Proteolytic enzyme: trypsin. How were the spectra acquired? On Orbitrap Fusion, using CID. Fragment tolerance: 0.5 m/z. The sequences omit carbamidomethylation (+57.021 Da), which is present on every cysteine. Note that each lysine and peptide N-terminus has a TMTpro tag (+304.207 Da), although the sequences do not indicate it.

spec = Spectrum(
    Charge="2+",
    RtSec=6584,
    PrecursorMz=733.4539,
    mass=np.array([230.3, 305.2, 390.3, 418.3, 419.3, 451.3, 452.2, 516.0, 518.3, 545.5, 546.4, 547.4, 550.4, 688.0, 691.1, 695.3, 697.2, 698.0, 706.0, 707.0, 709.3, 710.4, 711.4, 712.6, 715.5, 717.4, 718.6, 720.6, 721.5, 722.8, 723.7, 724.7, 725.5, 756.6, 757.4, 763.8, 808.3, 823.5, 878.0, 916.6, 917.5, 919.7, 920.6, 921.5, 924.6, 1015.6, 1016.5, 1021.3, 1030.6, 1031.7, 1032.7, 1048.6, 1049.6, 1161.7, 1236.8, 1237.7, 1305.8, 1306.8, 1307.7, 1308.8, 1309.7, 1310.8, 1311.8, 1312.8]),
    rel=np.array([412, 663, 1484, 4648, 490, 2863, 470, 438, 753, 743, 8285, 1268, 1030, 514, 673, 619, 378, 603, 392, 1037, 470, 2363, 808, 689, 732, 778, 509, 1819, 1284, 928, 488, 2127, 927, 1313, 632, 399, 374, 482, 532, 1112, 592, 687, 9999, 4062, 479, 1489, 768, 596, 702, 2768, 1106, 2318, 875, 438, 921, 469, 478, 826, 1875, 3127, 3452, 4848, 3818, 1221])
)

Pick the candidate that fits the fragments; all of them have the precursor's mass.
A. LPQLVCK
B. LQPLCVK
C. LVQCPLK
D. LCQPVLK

Choice B (LQPLCVK). Matched b and y ions: 7 for A, 11 for B, 4 for C and 5 for D.

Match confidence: 99%
Peak identities: 390.3 is a1, 418.3 is b1, 419.3 is b1 iso1, 451.3 is y1, 452.2 is y1 iso1, 518.3 is a2, 546.4 is b2, 547.4 is b2 iso1, 550.4 is y2, 710.4 is y3, 711.4 is y3 iso1, 724.7 is parent-H2O(2+), 756.6 is b4, 757.4 is b4 iso1, 823.5 is y4, 916.6 is b5, 917.5 is b5 iso1, 920.6 is y5, 921.5 is y5 iso1, 1015.6 is b6, 1016.5 is b6 iso1, 1030.6 is y6-H2O, 1031.7 is y6-NH3, 1032.7 is y6-NH3 iso1, 1048.6 is y6, 1049.6 is y6 iso1